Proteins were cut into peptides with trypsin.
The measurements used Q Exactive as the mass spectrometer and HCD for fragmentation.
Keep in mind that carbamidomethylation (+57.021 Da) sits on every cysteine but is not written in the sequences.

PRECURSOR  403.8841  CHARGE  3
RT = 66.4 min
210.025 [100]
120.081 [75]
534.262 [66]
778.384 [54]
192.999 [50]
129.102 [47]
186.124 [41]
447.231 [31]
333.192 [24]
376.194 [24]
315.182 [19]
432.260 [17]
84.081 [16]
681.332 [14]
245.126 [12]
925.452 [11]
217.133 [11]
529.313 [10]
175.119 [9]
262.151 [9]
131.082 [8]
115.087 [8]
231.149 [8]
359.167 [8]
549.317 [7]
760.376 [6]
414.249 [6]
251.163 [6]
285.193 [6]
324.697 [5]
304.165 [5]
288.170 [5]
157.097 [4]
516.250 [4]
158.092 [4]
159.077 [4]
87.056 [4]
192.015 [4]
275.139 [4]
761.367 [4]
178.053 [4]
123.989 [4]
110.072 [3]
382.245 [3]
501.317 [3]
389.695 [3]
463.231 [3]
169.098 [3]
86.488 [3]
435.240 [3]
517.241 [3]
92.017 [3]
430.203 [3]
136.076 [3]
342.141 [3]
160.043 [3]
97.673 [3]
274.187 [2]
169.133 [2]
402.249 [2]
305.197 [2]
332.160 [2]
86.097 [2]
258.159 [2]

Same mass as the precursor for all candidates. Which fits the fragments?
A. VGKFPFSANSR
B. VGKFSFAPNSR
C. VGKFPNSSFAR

A, that is, VGKFPFSANSR. The matched b and y ions number 14 for A, 10 for B and 10 for C.

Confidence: 99%
Fragment annotation: {"120.081": "immonium F", "534.262": "y5", "778.384": "y7", "129.102": "a2", "186.124": "GK internal", "447.231": "y4", "333.192": "GKF internal", "376.194": "y3", "432.260": "b4", "84.081": "immonium K-NH3", "681.332": "y6", "245.126": "y2-NH3", "925.452": "y8", "529.313": "b5", "175.119": "y1", "262.151": "y2", "131.082": "SA-CO internal", "359.167": "y3-NH3", "760.376": "y7-H2O", "414.249": "b4-H2O", "285.193": "b3", "157.097": "b2", "516.250": "y5-H2O", "158.092": "y1-NH3", "159.077": "SA internal", "87.056": "immonium N", "501.317": "a5", "389.695": "y7++", "463.231": "y8++", "517.241": "y5-NH3", "430.203": "y4-NH3", "332.160": "y6-H2O++"}